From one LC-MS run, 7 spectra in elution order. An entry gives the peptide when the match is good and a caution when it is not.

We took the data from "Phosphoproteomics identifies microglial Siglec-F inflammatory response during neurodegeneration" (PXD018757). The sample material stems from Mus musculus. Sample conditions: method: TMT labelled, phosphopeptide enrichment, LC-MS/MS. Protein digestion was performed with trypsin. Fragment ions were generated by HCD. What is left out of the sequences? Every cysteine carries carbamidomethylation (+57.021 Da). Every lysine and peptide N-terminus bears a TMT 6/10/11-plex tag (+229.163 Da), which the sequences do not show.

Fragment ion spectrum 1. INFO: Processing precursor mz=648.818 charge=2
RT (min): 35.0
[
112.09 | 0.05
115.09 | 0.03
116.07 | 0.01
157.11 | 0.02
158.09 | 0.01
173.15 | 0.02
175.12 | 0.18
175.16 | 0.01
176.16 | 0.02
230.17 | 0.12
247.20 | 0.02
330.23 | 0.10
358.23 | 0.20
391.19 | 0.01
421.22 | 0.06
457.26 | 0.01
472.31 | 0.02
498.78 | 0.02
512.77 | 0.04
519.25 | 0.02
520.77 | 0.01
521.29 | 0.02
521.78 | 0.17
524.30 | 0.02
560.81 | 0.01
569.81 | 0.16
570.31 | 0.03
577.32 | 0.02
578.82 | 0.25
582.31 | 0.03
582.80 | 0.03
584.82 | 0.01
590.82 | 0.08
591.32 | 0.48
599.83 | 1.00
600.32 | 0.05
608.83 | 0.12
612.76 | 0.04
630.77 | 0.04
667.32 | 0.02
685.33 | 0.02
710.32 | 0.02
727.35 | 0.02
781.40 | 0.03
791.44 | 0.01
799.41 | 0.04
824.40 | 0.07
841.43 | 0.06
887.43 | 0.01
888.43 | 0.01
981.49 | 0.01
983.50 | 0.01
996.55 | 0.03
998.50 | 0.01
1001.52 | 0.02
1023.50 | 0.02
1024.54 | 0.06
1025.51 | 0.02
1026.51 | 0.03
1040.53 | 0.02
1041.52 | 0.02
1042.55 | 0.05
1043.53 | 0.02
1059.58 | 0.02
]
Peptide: QPS[Phospho]RQSER (99%)
Fragment ions:
ion	m/z
prec-H3PO4++	599.83
b1	358.23
y1	175.12
tag ion	230.17
a1	330.23
y7-H3PO4	841.43
y7-H3PO4++	421.22
b7-H3PO4	1024.54
imm. R-NH3	112.09
b7-H3PO4++	512.77
y4	519.25
y1-H2O	157.11
b3-H3PO4	524.30
y3	391.19
y1-NH3	158.09
b5-H2O	888.43

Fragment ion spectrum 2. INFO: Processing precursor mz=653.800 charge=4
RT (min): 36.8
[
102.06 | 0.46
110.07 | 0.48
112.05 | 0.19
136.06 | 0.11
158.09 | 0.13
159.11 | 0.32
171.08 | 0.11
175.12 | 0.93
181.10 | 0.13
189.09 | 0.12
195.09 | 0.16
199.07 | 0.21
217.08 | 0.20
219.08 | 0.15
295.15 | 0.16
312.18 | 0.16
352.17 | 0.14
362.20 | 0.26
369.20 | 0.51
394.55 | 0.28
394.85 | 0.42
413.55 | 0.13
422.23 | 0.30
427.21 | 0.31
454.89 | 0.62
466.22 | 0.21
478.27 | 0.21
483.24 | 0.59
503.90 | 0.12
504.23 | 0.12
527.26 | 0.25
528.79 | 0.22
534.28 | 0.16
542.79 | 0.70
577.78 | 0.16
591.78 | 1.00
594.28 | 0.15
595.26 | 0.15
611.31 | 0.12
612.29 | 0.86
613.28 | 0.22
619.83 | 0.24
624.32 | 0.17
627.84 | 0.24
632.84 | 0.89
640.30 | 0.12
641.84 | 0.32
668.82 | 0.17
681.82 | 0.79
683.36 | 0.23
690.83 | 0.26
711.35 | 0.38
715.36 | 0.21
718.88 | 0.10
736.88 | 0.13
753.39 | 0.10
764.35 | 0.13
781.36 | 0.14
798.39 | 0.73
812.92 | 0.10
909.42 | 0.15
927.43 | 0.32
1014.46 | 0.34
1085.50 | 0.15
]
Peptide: RNS[Phospho]RTEEPTM[Oxidation]ASESVENGHR (65%) or RNSRT[Phospho]EEPTM[Oxidation]ASESVENGHR (35%)
The doubt is over which residue is modified.
Fragment ions (first sequence):
ion	m/z
b7++	591.78
y1	175.12
y5	612.29
b9-H2O++	681.82
y7	798.39
b7-H3PO4++	542.79
y4	483.24
y3	369.20
imm. H	110.07
imm. E	102.06
b7+++	394.85
y6	711.35
y9	1014.46
b9-H3PO4++	641.84
y8	927.43
b8+++	427.21
b9++	690.83
b6++	527.26
b6-H3PO4++	478.27
int SE-H2O	199.07
b10-H3PO4++	715.36
y4-NH3	466.22
int SE	217.08
int GH	195.09
y2-NH3	295.15
y2	312.18
y5-H2O	594.28
y8-H2O	909.42
int M[Oxidation]A	219.08
y5-NH3	595.26
y10	1085.50
y3-NH3	352.17
y7-NH3	781.36
y1-NH3	158.09
b10++	764.35
int SE-CO	189.09
b8++	640.30

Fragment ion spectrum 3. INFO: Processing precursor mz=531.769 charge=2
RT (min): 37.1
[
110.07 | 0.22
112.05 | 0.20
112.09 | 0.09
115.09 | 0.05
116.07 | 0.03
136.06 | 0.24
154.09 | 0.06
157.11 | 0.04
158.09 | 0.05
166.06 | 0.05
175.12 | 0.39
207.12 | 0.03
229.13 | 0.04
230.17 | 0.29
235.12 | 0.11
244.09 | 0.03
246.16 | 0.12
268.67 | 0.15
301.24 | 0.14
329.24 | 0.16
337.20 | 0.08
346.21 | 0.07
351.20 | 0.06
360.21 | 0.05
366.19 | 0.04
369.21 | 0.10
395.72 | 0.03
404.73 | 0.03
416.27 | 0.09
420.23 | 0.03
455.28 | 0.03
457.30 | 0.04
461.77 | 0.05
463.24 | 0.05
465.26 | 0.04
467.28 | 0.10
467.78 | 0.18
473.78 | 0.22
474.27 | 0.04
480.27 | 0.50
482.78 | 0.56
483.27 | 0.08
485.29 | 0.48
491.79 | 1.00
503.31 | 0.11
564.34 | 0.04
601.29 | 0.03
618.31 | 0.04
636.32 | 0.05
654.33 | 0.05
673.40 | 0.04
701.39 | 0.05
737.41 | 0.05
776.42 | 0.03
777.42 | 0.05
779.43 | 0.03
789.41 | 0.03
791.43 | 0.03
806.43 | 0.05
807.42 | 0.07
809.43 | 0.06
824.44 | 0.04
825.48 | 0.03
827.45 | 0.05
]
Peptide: VSS[Phospho]PHAR (98%)
Fragment ions:
ion	m/z
prec-H3PO4++	482.78
y4	480.27
b3-H3PO4	485.29
y1	175.12
tag ion	230.17
imm. H	110.07
b1	329.24
a1	301.24
y2	246.16
int PH	235.12
imm. R-NH3	112.09
b2	416.27
y4-NH3	463.24
y1-NH3	158.09
y6-H3PO4	636.32
b5-H3PO4++	360.21
y3-NH3	366.19
y1-H2O	157.11
y2-NH3	229.13
int PH-CO	207.12
b6-H3PO4++	395.72

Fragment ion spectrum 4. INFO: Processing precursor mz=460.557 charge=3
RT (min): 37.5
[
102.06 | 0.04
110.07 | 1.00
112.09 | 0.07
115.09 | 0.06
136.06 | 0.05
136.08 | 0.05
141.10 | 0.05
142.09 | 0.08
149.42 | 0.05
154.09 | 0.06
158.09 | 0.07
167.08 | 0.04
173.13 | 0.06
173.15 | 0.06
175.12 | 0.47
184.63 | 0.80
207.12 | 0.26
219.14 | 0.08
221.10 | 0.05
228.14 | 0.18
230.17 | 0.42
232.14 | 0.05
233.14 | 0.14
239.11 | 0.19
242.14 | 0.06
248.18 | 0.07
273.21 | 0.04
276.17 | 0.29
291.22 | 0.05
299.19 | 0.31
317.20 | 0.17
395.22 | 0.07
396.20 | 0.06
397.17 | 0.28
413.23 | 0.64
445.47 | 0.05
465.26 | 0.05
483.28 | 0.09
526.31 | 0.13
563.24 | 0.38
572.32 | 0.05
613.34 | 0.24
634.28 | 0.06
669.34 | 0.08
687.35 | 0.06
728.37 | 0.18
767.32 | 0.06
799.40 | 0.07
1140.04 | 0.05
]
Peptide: S[Phospho]PSADSIHTR (98%)
Fragment ions:
ion	m/z
imm. H	110.07
y3	413.23
y1	175.12
tag ion	230.17
b3-H2O	563.24
y2	276.17
b1	397.17
y3++	207.12
y5	613.34
int HT	239.11
y6	728.37
y4	526.31
b3-H3PO4	483.28
b5-H3PO4	669.34
y1-NH3	158.09
imm. R-NH3	112.09
y3-H2O	395.22
y7	799.40
b5	767.32
y3-NH3	396.20
b4-H2O	634.28
int HT-H2O	221.10

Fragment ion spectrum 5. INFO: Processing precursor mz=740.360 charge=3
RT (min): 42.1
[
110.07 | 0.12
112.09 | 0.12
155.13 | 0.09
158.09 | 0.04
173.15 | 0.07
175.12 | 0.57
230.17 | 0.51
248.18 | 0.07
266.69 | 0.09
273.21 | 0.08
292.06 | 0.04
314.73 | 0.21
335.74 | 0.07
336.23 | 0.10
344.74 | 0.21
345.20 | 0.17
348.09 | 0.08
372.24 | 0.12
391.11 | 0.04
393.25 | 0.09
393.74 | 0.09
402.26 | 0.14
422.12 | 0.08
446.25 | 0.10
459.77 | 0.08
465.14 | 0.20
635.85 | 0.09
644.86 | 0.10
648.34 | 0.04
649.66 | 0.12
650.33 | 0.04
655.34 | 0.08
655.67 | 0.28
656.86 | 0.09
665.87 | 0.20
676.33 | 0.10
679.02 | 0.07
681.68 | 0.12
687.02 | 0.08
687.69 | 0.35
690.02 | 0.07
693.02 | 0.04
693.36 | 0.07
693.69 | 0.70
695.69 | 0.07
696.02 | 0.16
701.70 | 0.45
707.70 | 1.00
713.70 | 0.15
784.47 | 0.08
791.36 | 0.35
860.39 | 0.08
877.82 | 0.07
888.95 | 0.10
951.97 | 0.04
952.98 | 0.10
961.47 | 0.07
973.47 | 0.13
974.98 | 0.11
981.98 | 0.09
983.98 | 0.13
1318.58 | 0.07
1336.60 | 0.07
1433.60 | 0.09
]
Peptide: DTTEDS[Phospho]ITEDDKRR (70%) or DTTEDSIT[Phospho]EDDKRR (25%)
The doubt is over which residue is modified.
Fragment ions (first sequence):
ion	m/z
prec-H3PO4+++	707.70
y1	175.12
tag ion	230.17
b5	791.36
y3++	344.74
y9-H3PO4++	665.87
b1	345.20
y4++	402.26
b7-H3PO4	973.47
imm. R-NH3	112.09
b4	676.33
y13-H3PO4++	888.95
y3-NH3++	336.23
b2	446.25
y4-NH3++	393.74
y4-H2O++	393.25
b11-H3PO4	1433.60
y5++	459.77
b6-H3PO4	860.39
b10-H3PO4	1318.58
y1-NH3	158.09
a4	648.34

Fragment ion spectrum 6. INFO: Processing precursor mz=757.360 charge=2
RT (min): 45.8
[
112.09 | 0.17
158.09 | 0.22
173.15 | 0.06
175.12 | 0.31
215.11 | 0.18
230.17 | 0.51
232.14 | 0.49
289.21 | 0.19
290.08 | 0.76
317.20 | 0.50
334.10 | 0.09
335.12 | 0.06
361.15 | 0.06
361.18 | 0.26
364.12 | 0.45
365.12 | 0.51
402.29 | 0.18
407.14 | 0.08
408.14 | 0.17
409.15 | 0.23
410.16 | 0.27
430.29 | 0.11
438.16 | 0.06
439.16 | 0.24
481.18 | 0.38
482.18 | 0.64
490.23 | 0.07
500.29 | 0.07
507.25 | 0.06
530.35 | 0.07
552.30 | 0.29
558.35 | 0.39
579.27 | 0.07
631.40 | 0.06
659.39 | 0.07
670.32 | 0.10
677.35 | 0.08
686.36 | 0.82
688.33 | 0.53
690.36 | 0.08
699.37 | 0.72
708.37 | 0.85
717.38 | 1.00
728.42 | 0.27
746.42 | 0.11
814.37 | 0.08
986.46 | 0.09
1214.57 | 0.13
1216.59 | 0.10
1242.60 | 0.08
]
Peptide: SIQTS[Phospho]PTEEGR (95%)
Fragment ions:
ion	m/z
prec-H3PO4++	708.37
y6	688.33
tag ion	230.17
b1	317.20
y2	232.14
b3	558.35
y1	175.12
b5-H3PO4	728.42
y3	361.18
y1-NH3	158.09
a1	289.21
a2	402.29
y2-NH3	215.11
imm. R-NH3	112.09
b2	430.29
y6-H2O	670.32
y9-H3PO4	986.46
a3	530.35
b4	659.39
y4	490.23
a4	631.40

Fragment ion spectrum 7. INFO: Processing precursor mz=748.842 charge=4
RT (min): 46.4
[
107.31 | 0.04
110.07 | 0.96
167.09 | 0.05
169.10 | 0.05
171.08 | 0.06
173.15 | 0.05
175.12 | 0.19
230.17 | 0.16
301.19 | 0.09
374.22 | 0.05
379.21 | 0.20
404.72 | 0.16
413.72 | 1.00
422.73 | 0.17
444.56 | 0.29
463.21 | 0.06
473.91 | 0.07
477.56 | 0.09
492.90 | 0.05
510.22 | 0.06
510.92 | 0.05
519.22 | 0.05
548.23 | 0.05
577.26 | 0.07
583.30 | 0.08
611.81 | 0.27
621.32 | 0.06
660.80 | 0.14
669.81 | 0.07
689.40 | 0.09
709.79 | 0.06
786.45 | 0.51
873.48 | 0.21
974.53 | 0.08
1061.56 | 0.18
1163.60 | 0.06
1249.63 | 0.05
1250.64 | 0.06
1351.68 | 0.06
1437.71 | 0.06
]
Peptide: GASRSS[Phospho]S[Phospho]PGAGGGHSTSTSTSPATTLQR (45%) or GASRS[Phospho]SS[Phospho]PGAGGGHSTSTSTSPATTLQR (25%)
The doubt is over which residue is modified.
Fragment ions (first sequence):
ion	m/z
imm. H	110.07
y7	786.45
y8	873.48
b6-H3PO4++	379.21
y1	175.12
y10	1061.56
tag ion	230.17
b13-H3PO4++	660.80
y6	689.40
b4++	301.19
y9	974.53
b13++	709.79
y12 isotope	1250.64
y14	1437.71
y12	1249.63
b14+++	519.22
int PA	169.10
b15+++	548.23